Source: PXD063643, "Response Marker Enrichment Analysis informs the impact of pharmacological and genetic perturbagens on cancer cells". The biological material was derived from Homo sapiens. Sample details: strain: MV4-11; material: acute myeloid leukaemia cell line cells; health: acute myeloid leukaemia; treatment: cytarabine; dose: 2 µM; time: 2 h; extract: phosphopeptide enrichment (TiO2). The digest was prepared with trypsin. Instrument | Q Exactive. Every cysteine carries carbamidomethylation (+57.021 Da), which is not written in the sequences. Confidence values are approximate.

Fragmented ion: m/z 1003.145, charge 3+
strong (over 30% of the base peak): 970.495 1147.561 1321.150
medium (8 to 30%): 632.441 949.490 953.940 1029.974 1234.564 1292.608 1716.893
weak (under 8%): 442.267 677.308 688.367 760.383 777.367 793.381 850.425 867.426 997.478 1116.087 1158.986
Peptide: KAS[+79.9663]PEAASTPRDPIDVDLDVSNTTTAQK [0.55]
Marked peaks: y8 (850.425), y9 (949.490), p-H3PO4^3+ (970.495), p-NH3^3+ (997.478), b19^2+ (1029.974), y12 (1292.608), y25^2+ (1321.150), y16 (1716.893)